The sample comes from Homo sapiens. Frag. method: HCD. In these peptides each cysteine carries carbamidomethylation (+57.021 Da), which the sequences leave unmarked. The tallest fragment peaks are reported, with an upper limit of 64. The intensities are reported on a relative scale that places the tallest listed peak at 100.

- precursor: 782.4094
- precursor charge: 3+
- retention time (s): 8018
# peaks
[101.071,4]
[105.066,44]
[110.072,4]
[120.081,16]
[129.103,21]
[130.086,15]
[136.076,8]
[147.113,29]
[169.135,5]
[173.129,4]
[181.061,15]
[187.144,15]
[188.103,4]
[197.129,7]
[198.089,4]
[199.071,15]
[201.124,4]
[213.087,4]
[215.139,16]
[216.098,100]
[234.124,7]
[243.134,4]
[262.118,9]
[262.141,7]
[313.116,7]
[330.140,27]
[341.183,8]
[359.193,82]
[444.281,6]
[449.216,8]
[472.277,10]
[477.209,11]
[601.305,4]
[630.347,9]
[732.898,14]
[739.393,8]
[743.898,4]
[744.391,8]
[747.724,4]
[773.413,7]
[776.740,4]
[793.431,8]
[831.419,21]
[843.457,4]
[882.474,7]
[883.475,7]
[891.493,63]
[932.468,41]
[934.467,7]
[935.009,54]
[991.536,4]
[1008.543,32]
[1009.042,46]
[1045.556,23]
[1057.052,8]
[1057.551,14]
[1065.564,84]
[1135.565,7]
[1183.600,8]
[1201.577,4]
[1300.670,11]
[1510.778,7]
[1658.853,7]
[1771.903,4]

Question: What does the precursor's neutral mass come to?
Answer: It is 2344.206 Da, since (m/z − 1.00728) × 3 gives that value.

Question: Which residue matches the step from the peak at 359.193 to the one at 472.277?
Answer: That is a gap of 113.084, so it matches leucine or isoleucine (L/I) (residue mass 113.084).

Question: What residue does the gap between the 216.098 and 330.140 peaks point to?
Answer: A gap of 114.042 fits asparagine (N), residue mass 114.043.

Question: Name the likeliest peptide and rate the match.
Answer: SQNFSPVVRDAVITSNGTLPDK (high)

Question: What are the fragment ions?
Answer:
101.071 → immonium Q
120.081 → immonium F
129.103 → y1-H2O
130.086 → y1-NH3
147.113 → y1
169.135 → PV-CO internal
187.144 → IT-CO internal
188.103 → a2
197.129 → PV internal
198.089 → b2-H2O
199.071 → b2-NH3
213.087 → PD internal
215.139 → IT internal
216.098 → b2
234.124 → NF-CO internal
262.118 → NF internal
262.141 → y2
313.116 → b3-NH3
330.140 → b3
341.183 → y3-H2O
359.193 → y3
449.216 → a4
472.277 → y4
477.209 → b4
601.305 → b11++
630.347 → y6
743.898 → y14++
744.391 → y7
776.740 → parent-NH3+++
793.431 → y15++
831.419 → y8
891.493 → y17++
932.468 → y9
935.009 → y18++
1008.543 → y19++
1009.042 → y19++ isotope
1045.556 → y10
1057.052 → y20-NH3++
1057.551 → y20-NH3++ isotope
1065.564 → y20++
1300.670 → b12

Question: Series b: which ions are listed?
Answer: b2, b3, b4, b11 and b12.

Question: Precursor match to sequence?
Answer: Theoretical m/z = 782.4080, thus error = +1.7 ppm.

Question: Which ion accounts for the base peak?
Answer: The peak at m/z 216.098 comes from b2, that is, the first 2 residues (SQ), charge 1+.